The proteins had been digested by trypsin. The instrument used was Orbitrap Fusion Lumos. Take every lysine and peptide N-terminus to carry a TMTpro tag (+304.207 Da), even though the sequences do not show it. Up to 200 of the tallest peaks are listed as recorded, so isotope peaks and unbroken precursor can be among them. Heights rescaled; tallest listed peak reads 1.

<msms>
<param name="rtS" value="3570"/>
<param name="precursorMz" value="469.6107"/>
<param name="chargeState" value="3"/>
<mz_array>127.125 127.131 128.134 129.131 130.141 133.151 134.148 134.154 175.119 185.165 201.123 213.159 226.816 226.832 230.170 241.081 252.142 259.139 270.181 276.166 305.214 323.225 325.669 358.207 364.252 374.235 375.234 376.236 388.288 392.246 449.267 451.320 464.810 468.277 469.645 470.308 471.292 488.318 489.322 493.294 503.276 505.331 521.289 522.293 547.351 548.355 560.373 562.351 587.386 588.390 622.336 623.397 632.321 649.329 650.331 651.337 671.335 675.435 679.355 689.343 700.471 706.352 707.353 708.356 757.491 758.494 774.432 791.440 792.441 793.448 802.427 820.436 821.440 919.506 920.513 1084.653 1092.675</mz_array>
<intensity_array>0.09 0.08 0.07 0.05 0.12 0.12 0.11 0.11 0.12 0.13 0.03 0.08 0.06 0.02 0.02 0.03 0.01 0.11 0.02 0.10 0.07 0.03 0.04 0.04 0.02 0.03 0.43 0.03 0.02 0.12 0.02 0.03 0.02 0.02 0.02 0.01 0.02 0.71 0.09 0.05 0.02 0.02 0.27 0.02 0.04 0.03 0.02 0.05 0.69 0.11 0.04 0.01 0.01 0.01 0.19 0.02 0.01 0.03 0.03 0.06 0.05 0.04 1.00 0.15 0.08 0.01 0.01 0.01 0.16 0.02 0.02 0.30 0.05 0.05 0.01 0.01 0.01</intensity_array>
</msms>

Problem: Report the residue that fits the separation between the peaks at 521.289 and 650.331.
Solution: The gap equals 129.042 and corresponds to glutamate (E), which has a residue mass of 129.043.

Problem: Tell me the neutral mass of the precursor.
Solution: Result 1405.810 Da; calc: (m/z − 1.00728) × 3.

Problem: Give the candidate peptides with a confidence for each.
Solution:
1. SEEGIVLVTR, probability 99%

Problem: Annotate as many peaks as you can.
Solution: reporter (127.125); reporter (127.131); reporter (128.134); reporter (129.131); reporter (130.141); reporter (133.151); reporter (134.148); reporter (134.154); y1 (175.119); internal IV-CO (185.165); internal VT (201.123); internal IV (213.159); y2-NH3 (259.139); internal GIV (270.181); y2 (276.166); cleaved tag (305.214); y3-NH3 (358.207); a1 (364.252); y3 (375.234); y3 isotope (376.236); b1 (392.246); y4-H2O (470.308); y4-NH3 (471.292); y4 (488.318); y4 isotope (489.322); a2 (493.294); b2-H2O (503.276); b2 (521.289); b2 isotope (522.293); y5 (587.386); y5 isotope (588.390); a3 (622.336); b3-H2O (632.321); b3 (650.331); b3 isotope (651.337); a4 (679.355); b4-H2O (689.343); y6 (700.471); b4 (707.353); b4 isotope (708.356); y7 (757.491); y7 isotope (758.494); a5 (792.441); a5 isotope (793.448); b5-H2O (802.427); b5 (820.436); b5 isotope (821.440); b6 (919.506); b6 isotope (920.513)

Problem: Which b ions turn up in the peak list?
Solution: b1, b2, b3, b4, b5 and b6.

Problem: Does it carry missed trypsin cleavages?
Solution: No missed sites.

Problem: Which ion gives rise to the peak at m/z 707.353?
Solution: Peak m/z 707.353 -> b4: the first 4 residues (SEEG), charge 1+.

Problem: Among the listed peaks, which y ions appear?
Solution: y1, y2, y3, y4, y5, y6 and y7.